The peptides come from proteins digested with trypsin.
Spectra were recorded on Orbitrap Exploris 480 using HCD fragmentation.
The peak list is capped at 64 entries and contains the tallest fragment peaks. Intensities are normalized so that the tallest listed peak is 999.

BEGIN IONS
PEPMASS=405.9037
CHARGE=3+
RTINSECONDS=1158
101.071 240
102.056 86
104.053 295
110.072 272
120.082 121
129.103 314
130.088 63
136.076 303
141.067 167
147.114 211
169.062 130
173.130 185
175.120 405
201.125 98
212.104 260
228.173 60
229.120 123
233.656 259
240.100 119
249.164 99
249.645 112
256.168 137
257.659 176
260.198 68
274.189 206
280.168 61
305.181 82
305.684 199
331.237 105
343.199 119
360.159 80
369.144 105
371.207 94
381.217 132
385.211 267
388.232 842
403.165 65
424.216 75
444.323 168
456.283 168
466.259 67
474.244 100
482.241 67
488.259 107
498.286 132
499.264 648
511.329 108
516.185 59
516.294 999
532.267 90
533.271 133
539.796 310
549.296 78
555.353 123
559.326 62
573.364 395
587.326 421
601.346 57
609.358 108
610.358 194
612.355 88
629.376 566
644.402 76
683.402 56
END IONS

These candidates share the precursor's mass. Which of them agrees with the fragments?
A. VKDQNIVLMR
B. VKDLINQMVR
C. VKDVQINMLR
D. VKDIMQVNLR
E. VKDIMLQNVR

E = VKDIMLQNVR.

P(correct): 99%
Explained peaks: imm. Q (101.071), imm. M (104.053), y1 (175.120), int(DI-CO) (201.125), b2 (228.173), int(DI) (229.120), y2 (274.189), b3 (343.199), int(DIM) (360.159), y3-NH3 (371.207), y3 (388.232), b4 (456.283), int(KDIM) (488.259), y4-NH3 (499.264), y4 (516.294), a5 (559.326), b5 (587.326), y5-NH3 (612.355), y5 (629.376)